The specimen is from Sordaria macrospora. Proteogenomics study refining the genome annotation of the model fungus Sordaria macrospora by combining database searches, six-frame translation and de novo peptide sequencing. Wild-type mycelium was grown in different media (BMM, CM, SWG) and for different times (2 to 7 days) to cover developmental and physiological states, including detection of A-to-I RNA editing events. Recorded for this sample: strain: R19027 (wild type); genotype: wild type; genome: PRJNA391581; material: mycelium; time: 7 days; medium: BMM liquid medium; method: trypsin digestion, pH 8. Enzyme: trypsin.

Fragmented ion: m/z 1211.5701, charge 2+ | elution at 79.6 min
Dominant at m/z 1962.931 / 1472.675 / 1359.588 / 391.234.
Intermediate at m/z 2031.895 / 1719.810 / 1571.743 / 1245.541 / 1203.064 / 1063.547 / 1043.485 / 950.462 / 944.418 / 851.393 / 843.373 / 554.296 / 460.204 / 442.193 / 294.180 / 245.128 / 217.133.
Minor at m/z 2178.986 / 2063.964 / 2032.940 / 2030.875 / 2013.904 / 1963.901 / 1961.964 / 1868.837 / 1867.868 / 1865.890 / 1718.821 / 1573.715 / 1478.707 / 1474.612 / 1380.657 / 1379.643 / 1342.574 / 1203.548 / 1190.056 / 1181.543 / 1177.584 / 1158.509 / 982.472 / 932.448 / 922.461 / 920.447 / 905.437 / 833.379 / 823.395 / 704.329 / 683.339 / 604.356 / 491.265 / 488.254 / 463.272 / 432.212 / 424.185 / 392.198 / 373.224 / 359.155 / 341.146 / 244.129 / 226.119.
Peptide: KDDTPFFVLNSDVTC(+57.02)EYPFK - 0.99
Error: +2.4 ppm | Matched intensity: 88% | Backbone bonds with an ion: 17 of 19 | Protein match: Mannose-1-phosphate guanyltransferase (SMACR_07928, A0A8S8ZBS7) | Position in protein: 99-118 | Protein's organism: Sordaria macrospora | Order taken from the database: K1-D2, F19-K20
Assignments: 294.180 is y2 +FK; 391.234 is y3 +P; 554.296 is y4 +Y; 683.339 is y5 +E; 843.373 is y6 +C(+57.02); 944.418 is y7 +T; 1043.485 is y8 +V; 1158.509 is y9 +D; 1245.541 is y10 +S; 1359.588 is y11 +N; 1472.675 is y12 +L; 1571.743 is y13 +V; 1718.821 is y14 +F; 1865.890 is y15 +F; 1962.931 is y16 +P; 2063.964 is y17 +T; 2178.986 is y18 +D; 244.129 is b2 +KD; 359.155 is b3 +D; 460.204 is b4 +T; 704.329 is b6 +PF; 851.393 is b7 +F; 950.462 is b8 +V; 1063.547 is b9 +L; 1177.584 is b10 +N; 1379.643 is b12 +SD; 1478.707 is b13 +V; 1868.837 is b16 +TC(+57.02)E; 2031.895 is b17 +Y; 373.224 is y3-H2O; 1342.574 is y11-NH3; 226.119 is b2-H2O; 341.146 is b3-H2O; 442.193 is b4-H2O; 833.379 is b7-H2O; 932.448 is b8-H2O; 2013.904 is b17-H2O; 432.212 is a4; 823.395 is a7; 922.461 is a8; 1203.064 is p-NH3^2; 217.133 is internal-PF-CO; 245.128 is internal-PF; 392.198 is internal-PFF; 491.265 is internal-PFFV; 1380.657 is b12 M+1